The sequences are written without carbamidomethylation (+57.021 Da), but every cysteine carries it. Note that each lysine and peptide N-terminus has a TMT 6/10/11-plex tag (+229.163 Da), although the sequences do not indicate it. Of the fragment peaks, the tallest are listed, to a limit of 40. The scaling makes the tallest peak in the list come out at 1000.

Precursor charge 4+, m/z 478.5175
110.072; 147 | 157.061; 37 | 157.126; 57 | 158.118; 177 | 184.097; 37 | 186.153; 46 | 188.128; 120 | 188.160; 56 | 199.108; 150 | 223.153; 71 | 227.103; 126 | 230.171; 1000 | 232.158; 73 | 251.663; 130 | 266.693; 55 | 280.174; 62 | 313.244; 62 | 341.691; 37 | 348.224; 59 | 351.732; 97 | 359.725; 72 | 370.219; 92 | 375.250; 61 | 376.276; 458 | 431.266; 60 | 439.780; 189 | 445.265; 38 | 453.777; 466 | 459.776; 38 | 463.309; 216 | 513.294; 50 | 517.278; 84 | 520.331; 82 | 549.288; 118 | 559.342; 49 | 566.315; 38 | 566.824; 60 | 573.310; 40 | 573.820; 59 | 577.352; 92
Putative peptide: W(+3.99)EKPESDGGSK (good, 90%)
PTMs: oxidation to kynurenine on W1
Elemental formula: C75[13C]12H138N17[15N]3O27
Cleavages seen: 7 of 10
Organism: Mus musculus
Stretches of unproven order: W1-E2, P4-E5, S6-D7
Labelled peaks: 376.276 = y1; 463.309 = y2; 232.158 = y2++; 520.331 = y3; 577.352 = y4; 549.288 = b2; 453.777 = b3++; 566.824 = b5++; 223.153 = y2-H2O++; 251.663 = y3-H2O++; 559.342 = y4-H2O; 280.174 = y4-H2O++; 445.265 = b3-NH3++; 230.171 = whole tag

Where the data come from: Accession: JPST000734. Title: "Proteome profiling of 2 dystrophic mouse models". The sample under study is from Mus musculus. The sample: strain: C57BL/6 background; material: tibialis anterior muscle; health: mixed: healthy and Duchenne muscular dystrophy models; time: 80 weeks of age; multiplexed genotypes: wild type, mdx, mdx52 (3 mice each); fraction: IEF fraction 62. Digestion: trypsin. Fragmentation was carried out by HCD, with Q Exactive as the instrument.